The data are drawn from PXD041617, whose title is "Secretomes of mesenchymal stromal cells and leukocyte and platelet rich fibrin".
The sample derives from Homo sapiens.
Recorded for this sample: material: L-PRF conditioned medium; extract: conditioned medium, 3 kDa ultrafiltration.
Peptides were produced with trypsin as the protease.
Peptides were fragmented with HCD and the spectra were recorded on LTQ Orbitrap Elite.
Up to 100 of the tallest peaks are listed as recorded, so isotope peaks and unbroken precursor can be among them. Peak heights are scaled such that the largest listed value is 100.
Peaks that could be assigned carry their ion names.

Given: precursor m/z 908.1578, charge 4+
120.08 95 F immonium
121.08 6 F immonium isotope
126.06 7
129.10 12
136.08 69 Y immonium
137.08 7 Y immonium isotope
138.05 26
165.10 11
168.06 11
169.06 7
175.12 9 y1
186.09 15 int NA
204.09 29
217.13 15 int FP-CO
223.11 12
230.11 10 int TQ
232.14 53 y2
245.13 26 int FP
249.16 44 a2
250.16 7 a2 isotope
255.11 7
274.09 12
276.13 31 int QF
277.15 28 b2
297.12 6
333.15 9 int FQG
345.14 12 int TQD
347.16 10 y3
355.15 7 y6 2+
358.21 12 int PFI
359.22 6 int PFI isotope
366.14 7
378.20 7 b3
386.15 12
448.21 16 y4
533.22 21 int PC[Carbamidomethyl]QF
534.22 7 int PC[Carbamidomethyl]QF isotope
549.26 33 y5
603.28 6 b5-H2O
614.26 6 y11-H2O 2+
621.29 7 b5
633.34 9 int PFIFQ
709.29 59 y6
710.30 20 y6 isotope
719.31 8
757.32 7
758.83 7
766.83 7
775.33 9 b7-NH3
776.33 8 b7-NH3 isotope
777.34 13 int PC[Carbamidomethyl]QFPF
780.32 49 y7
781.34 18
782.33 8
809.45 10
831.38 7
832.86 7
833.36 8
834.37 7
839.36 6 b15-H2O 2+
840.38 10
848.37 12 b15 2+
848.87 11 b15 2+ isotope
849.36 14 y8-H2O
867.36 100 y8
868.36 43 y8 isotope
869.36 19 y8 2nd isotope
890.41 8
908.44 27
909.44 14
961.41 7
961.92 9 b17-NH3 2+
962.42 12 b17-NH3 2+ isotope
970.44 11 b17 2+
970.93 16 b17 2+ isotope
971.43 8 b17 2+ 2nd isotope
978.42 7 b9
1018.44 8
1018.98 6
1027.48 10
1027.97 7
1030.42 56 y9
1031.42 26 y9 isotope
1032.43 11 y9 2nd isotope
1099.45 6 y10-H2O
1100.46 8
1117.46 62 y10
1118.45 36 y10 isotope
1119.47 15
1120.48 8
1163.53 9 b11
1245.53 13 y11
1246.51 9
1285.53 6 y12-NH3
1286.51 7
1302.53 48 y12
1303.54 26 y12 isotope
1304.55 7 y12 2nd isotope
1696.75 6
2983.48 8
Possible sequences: {"LYTQDGNADGKPC[Carbamidomethyl]QFPFIFQGQSYSAC[Carbamidomethyl]TTDGR": 0.99}
Mods: carbamidomethylation on C13 and carbamidomethylation on C27
Chemical formula: C157H229N43O53S2
Calculated mass: 3628.5987 Da
Mass error: +0.9 ppm
Cleavages seen: 19 of 31
Protein: Matrix metalloproteinase-9 (MMP9, P14780)
Position in protein: 276-307
Protein's organism: Homo sapiens